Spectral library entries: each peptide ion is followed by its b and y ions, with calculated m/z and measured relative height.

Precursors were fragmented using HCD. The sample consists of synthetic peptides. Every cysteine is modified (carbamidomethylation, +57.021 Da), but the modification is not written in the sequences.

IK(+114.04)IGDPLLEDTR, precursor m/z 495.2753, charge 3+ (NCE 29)
175.119		5.00 = y1+
276.167		58.01 = y2+
317.164		6.00 = y5++
321.184		3.00 = b5++
356.229		7.00 = b2+
369.711		8.00 = b6++
391.194		16.00 = y3+
422.232		5.00 = y7++
426.253		2.00 = b7++
469.313		3.00 = b3+
508.256		2.00 = y9++
520.236		60.99 = y4+
526.335		2.00 = b4+
633.320		100.00 = y5+
641.362		50.00 = b5+
738.414		30.00 = b6+
746.404		8.00 = y6+
843.457		2.00 = y7+
851.499		32.01 = b7+
1015.505		1.00 = y9+

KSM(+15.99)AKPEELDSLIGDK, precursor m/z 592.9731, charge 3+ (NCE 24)
147.113		12.00 = y1+
216.134		2.00 = b2+
319.161		17.00 = y3+
330.181		2.00 = b6++
394.702		8.00 = b7++
432.245		7.00 = y4+
434.207		3.00 = b4+
459.223		10.00 = b8++
515.766		18.01 = b9++
545.329		3.00 = y5+
562.302		11.00 = b5+
573.279		21.00 = b10++
608.309		24.00 = y11++
616.795		5.00 = b11++
632.361		23.00 = y6+
673.337		23.00 = b12++
707.875		4.00 = y13++
729.879		11.00 = b13++
747.388		23.00 = y7+
781.393		17.00 = y14++
815.903		22.00 = b15++
824.909		100.00 = y15++
860.472		13.00 = y8+
917.440		3.00 = b8+
989.515		10.00 = y9+
1118.558		3.00 = y10+
1215.610		7.00 = y11+

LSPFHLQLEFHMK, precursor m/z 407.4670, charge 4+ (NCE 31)
147.113		42.99 = y1+
201.123		66.99 = b2+
208.110		7.00 = y3++
278.153		75.98 = y2+
281.644		23.00 = y4++
298.176		36.01 = b3+
415.212		64.01 = y3+
443.897		8.00 = y10+++
476.248		20.00 = y11+++
562.281		100.00 = y4+
582.303		20.00 = b5+
591.808		41.99 = y9++
665.342		34.01 = y10++
691.323		64.99 = y5+
804.407		77.98 = y6+
932.466		22.00 = y7+
1045.550		40.99 = y8+

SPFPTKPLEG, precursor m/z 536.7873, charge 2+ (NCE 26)
185.092		35.01 = b2+
205.082		3.00 = y2+
332.160		33.01 = b3+
371.211		18.99 = y7++
415.219		15.00 = y4+
429.213		2.00 = b4+
444.745		31.01 = y8++
493.271		10.00 = y9++
499.271		9.00 = b9++
543.314		4.00 = y5+
644.361		8.00 = y6+
658.356		2.00 = b6+
741.414		100.00 = y7+
868.493		4.00 = b8+
888.483		27.00 = y8+

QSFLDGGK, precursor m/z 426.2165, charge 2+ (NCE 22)
216.098		11.54 = b2+
261.156		57.71 = y3+
318.671		30.76 = y6++
376.183		100.00 = y4+
489.267		50.00 = y5+
636.335		38.45 = y6+
723.367		15.38 = y7+

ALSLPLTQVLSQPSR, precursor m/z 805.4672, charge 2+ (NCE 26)
175.119		2.00 = y1+
185.128		7.00 = b2+
272.160		25.00 = b3+
359.204		12.00 = y3+
385.245		10.00 = b4+
487.262		3.00 = y4+
574.294		7.00 = y5+
595.381		1.00 = b6+
613.349		49.00 = y11++
669.891		4.00 = y12++
687.378		7.00 = y6+
713.407		2.00 = y13++
786.447		5.00 = y7+
914.505		6.00 = y8+
923.556		1.00 = b9+
1015.553		9.00 = y9+
1036.640		1.00 = b10+
1128.637		2.00 = y10+
1225.690		100.00 = y11+
1251.731		2.00 = b12+
1425.806		1.00 = y13+

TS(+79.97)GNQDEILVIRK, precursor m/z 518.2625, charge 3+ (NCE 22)
147.113		6.00 = y1+
258.187		9.00 = y4++
269.053		25.00 = b2+
303.214		6.00 = y2+
314.729		36.01 = y5++
371.271		24.00 = y6++
416.298		33.01 = y3+
435.792		17.00 = y7++
440.118		3.00 = b4+
493.306		10.00 = y8++
515.366		79.00 = y4+
557.335		14.00 = y9++
568.176		4.00 = b5+
614.356		18.99 = y10++
628.450		87.01 = y5+
642.867		100.00 = y11++
683.203		8.00 = b6+
726.366		42.99 = y12++
741.535		18.99 = y6+
812.246		32.01 = b7+
870.577		4.00 = y7+
925.330		16.00 = b8+
1038.414		4.00 = b9+